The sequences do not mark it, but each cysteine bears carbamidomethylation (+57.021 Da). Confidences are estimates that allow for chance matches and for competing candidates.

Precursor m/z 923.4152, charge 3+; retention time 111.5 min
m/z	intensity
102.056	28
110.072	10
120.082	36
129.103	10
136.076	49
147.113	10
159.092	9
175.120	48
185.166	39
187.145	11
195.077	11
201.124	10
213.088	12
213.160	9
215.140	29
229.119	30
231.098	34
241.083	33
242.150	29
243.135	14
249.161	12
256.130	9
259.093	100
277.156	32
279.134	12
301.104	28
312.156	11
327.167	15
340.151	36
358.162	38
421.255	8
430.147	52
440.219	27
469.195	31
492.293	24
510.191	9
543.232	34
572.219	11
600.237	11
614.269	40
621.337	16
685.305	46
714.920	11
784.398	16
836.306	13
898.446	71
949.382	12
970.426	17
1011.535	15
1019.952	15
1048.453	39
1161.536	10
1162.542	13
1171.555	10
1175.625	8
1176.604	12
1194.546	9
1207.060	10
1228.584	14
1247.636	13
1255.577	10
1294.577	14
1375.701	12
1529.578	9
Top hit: EEVEMLVAGHEDSNGCINYEAFVR
ID confidence: fairly high, 90%
Modified residues: only the fixed ones | Chemical formula: C117H178N32O42S2 | Calculated monoisotopic mass: 2767.2218 Da | Intensity explained: 51% | From protein: Myosin light polypeptide 6 (MYL6, P60660) | Location: 123-146 | Observed mass: 2767.224 Da
Labelled peaks:
m/z 102.056: a1
m/z 110.072: immonium H
m/z 120.082: immonium F
m/z 136.076: immonium Y
m/z 175.120: y1
m/z 185.166: internal LV-CO
m/z 201.124: internal EV-CO
m/z 213.160: internal LV
m/z 229.119: internal EV
m/z 231.098: a2
m/z 241.083: b2-H2O
m/z 259.093: b2
m/z 340.151: b3-H2O
m/z 358.162: b3
m/z 421.255: y3
m/z 469.195: b4-H2O
m/z 492.293: y4
m/z 600.237: b5-H2O
m/z 621.337: y5
m/z 784.398: y6
m/z 898.446: y7
m/z 1011.535: y8
m/z 1171.555: y9
m/z 1228.584: y10
m/z 1255.577: y22++

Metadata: The origin of the sample is Homo sapiens. The sample: material: kidney tissue; method: LC-MS/MS, Q Exactive HF. The fragmentation method was HCD.